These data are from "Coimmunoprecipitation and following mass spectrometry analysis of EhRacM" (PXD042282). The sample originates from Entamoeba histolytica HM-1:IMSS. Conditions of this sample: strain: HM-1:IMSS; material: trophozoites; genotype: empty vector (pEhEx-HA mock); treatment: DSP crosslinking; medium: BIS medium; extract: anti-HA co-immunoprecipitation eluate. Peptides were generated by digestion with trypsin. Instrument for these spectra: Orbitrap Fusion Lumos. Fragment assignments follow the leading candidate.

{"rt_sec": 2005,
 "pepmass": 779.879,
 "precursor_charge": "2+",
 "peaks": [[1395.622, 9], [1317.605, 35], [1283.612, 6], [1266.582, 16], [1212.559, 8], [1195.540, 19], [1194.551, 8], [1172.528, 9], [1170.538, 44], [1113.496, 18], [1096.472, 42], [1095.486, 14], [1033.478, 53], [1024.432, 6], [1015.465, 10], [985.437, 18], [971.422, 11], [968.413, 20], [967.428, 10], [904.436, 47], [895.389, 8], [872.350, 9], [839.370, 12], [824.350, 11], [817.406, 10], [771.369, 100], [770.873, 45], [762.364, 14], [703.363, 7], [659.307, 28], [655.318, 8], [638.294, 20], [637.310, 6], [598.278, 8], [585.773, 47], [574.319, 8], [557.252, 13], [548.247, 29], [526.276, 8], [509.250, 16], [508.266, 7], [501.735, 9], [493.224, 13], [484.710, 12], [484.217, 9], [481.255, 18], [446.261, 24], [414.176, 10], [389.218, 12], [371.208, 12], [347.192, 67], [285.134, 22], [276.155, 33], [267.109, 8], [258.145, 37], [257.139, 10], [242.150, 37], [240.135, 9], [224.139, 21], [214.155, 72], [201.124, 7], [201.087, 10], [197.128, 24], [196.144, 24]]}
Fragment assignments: 276.16: y2 +EK | 347.19: y3 +A | 446.26: y4 +V | 574.32: y5 +Q | 703.36: y6 +E | 817.41: y7 +N | 904.44: y8 +S | 1033.48: y9 +E | 1170.54: y10 +H | 585.77: y10^2+ | 1317.61: y11 +F | 659.31: y11^2+ | 242.15: b2 +QI | 389.22: b3 +F | 526.28: b4 +H | 655.32: b5 +E | 985.44: b8 +SNE | 493.22: b8^2+ | 1113.50: b9 +Q | 557.25: b9^2+ | 1212.56: b10 +V | 1283.61: b11 +A | 258.15: y2-H2O | 1015.47: y9-H2O | 224.14: b2-H2O | 371.21: b3-H2O | 508.27: b4-H2O | 509.25: b4-NH3 | 637.31: b5-H2O | 638.29: b5-NH3 | 839.37: b7-NH3 | 967.43: b8-H2O | 968.41: b8-NH3 | 484.22: b8-H2O^2+ | 484.71: b8-NH3^2+ | 1095.49: b9-H2O | 1096.47: b9-NH3 | 548.25: b9-H2O^2+ | 1194.55: b10-H2O | 1195.54: b10-NH3 | 598.28: b10-NH3^2+ | 1266.58: b11-NH3 | 1395.62: b12-NH3 | 214.16: a2 | 770.87: prec-H2O^2+ | 771.37: prec-NH3^2+ | 201.09: internal-AE | 257.14: internal-FH-CO | 267.11: internal-HE | 285.13: internal-FH | 414.18: internal-FHE
ID: QIFHESNEQVAEK
ID confidence: confident, 99%
Formula: C67H103N19O24; Intensity explained: 88%; Backbone bonds with an ion: 10 of 12; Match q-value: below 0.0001; Species: Entamoeba histolytica; Neutral mass: 1557.743 Da